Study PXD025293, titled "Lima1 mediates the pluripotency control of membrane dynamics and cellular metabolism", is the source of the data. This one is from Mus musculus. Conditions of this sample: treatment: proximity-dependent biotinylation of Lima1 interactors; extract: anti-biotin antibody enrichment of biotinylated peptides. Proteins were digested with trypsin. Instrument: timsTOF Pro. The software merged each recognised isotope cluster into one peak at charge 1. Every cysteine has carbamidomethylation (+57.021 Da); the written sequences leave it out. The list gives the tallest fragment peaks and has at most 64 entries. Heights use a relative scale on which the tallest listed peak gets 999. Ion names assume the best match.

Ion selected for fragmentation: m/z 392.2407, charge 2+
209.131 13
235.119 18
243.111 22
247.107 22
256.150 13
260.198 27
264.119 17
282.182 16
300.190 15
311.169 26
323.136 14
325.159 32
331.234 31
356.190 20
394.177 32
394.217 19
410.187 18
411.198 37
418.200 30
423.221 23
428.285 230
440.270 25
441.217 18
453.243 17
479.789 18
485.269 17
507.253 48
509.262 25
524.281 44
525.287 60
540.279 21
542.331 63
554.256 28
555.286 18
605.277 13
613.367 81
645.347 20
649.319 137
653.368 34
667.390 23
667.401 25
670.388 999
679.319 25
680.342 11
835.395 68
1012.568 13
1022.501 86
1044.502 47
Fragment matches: 260.198 [y2] | 331.234 [y3] | 428.285 [y4] | 670.388 [y6] | 356.190 [b3] | 453.243 [b4] | 524.281 [b5] | 653.368 [y6-NH3] | 507.253 [b5-NH3] | 282.182 [int. PAL] | 411.198 [int. NQPA]
Assignment: INQPALK
Confidence: 0.80
Also possible: n/a